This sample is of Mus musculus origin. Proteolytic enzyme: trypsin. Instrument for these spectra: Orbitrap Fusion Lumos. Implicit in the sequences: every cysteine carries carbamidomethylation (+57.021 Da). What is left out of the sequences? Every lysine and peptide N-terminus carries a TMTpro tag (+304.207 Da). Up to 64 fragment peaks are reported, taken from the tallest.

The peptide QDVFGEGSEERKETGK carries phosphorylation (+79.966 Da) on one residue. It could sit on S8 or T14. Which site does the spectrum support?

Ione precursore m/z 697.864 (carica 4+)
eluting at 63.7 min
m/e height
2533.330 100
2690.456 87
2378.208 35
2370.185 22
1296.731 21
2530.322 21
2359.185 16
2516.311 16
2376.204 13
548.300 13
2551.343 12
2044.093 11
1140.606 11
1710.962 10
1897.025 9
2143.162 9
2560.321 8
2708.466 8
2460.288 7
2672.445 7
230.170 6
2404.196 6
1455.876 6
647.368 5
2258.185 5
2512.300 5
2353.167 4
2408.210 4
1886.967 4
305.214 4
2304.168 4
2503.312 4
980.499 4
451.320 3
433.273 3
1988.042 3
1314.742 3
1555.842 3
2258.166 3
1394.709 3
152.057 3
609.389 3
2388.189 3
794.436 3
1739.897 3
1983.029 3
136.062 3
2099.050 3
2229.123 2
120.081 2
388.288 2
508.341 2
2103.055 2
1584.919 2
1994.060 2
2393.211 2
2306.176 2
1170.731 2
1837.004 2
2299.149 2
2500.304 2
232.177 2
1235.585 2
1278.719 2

Answer: S8 (QDVFGEGS[+79.9663]EERKETGK). The ions y3 at 609.389, y7 at 1455.876 and y8 at 1584.919 fit S8 and not T14.

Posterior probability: 0.99
Assigned peaks: {"b2": 548.300, "y13-H3PO4": 2044.093, "y10-H3PO4": 1710.962, "y12-H3PO4": 1897.025, "y14-H3PO4": 2143.162, "y7": 1455.876, "b3": 647.368, "y15-H3PO4": 2258.185, "cleaved tag": 305.214, "b6": 980.499, "y1": 451.320, "b1": 433.273, "y3": 609.389, "b4": 794.436, "imm. F": 120.081, "y2": 508.341, "y8": 1584.919, "y5": 1170.731, "b9-H3PO4": 1235.585}